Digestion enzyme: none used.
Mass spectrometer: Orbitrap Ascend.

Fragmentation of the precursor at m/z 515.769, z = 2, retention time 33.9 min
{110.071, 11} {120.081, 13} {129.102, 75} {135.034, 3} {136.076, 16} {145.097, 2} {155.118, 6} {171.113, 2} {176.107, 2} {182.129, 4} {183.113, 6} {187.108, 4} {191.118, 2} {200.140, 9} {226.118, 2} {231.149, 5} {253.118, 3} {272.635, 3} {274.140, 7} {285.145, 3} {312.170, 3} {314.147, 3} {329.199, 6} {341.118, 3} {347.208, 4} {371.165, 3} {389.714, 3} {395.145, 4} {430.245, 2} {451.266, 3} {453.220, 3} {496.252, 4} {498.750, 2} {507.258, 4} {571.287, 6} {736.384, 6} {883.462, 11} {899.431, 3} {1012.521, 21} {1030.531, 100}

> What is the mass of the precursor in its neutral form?
M = (m/z − 1.00728) × 2 = 1029.523 Da.

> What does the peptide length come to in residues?
The peptide is 9 residues long.

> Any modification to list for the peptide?
No, nothing to report.

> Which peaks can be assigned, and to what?
mz,ion
1030.53,parent
120.08,imm F
200.14,b2
329.20,b3-H2O
183.11,b2-NH3
496.25,y4
507.26,parent-NH3++
182.13,b2-H2O
347.21,b3
253.12,y2
389.71,b7++
430.25,b4-H2O

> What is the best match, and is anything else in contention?
KAFTSSRSF (very strong)

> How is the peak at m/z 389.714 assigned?
What appears at m/z 389.714 is b7++, namely the first 7 residues (KAFTSSR), charge 2+.